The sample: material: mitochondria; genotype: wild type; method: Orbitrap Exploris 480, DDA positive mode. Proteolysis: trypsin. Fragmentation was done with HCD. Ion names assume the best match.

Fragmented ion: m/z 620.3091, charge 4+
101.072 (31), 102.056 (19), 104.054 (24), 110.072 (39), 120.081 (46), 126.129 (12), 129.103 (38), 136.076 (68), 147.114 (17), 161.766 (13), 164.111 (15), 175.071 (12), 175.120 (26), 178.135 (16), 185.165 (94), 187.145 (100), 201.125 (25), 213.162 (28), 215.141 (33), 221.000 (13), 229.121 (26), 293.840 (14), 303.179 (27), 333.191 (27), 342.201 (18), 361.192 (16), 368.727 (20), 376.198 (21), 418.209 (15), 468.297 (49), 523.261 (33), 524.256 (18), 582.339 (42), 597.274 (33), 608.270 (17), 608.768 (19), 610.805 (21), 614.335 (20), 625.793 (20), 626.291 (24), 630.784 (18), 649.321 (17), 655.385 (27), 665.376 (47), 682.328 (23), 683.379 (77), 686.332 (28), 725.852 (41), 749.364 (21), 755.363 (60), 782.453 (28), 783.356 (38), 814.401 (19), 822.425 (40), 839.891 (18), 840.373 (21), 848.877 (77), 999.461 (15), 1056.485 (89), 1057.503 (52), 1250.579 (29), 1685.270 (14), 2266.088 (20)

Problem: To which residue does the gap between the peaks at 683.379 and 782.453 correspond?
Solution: A difference of 99.074 is observed; it matches valine (V), residue mass 99.068.

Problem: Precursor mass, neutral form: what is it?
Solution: (m/z − 1.00728) × 4 = 2477.207 Da.

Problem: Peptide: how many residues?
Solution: The peptide has 22 residues.

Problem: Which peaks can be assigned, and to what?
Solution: 1056.485 [y9], 848.877 [y15++], 683.379 [b6], 136.076 [immonium Y], 468.297 [b4], 665.376 [b6-H2O], 120.081 [immonium F], 582.339 [b5], 725.852 [y13++], 110.072 [immonium H], 783.356 [y14++], 523.261 [y4], 597.274 [y10++], 101.072 [immonium Q], 1250.579 [y11], 686.332 [y5], 782.453 [b7], 333.191 [b6-H2O++], 175.120 [y1], 201.125 [int(TV)], 626.291 [y11++ isotope], 104.054 [immonium M], 682.328 [y12++], 840.373 [y15-NH3++], 376.198 [y3], 625.793 [y11++], 342.201 [b6++], 999.461 [y8]

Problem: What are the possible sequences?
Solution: RTPLNTVMDSLGHGGQQYFNSR (99%)

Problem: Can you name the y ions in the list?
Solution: y1, y3, y4, y5, y8, y9, y10, y11, y12, y13, y14 and y15.

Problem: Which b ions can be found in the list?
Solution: b4, b5, b6 and b7.